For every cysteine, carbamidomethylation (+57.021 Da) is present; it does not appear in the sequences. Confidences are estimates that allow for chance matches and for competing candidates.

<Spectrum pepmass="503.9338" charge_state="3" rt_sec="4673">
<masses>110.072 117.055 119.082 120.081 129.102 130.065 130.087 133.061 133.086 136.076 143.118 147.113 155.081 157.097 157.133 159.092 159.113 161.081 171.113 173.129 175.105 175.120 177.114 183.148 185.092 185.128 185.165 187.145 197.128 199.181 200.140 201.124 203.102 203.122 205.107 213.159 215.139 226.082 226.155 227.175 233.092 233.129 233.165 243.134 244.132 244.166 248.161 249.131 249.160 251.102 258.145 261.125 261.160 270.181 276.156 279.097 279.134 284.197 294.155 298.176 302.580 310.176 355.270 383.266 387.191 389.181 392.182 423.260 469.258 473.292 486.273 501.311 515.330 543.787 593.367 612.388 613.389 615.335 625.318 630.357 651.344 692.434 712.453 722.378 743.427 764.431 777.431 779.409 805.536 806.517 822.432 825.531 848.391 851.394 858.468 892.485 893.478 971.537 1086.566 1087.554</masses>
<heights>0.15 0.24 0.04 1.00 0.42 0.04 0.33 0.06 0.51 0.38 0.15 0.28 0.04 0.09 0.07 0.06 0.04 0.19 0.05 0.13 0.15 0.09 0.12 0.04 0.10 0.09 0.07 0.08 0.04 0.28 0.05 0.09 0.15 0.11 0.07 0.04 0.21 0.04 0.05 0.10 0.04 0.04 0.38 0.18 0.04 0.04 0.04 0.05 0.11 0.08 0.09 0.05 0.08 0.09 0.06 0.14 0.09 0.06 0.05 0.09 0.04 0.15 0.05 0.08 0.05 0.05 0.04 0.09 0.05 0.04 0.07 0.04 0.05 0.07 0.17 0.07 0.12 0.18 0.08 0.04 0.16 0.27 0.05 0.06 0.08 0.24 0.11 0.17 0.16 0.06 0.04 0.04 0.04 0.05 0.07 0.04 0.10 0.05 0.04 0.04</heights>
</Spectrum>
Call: FLYDLDKPIEEK
ID confidence: secure
Competing matches: none
Monoisotopic mass: 1508.7763 Da | Mass error: +2.2 ppm | Intensity explained: 33% | Bond coverage: 8 of 11 | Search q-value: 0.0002 | Precursor neutral mass: 1508.780 Da
Peak assignments: 147.113: y1 +K, 276.156: y2 +E, 203.102: y3 2+ +E, 615.335: y5 +PI, 743.427: y6 +K, 971.537: y8 +LD, 486.273: y8 2+, 1086.566: y9 +D, 543.787: y9 2+, 625.318: y10 2+ +Y, 261.160: b2 +FL, 129.102: y1-H2O, 130.087: y1-NH3, 258.145: y2-H2O, 387.191: y3-H2O, 233.165: a2, 392.182: int. LYD, 120.081: imm(F), 136.076: imm(Y)

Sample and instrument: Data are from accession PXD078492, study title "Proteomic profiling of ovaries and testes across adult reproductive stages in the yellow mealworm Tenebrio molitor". The sample comes from Tenebrio molitor. Conditions of this sample: material: ovary; time: 1 days post-eclosion. Digestion was done with trypsin. Peptides were fragmented with HCD and the spectra were recorded on Q Exactive HF.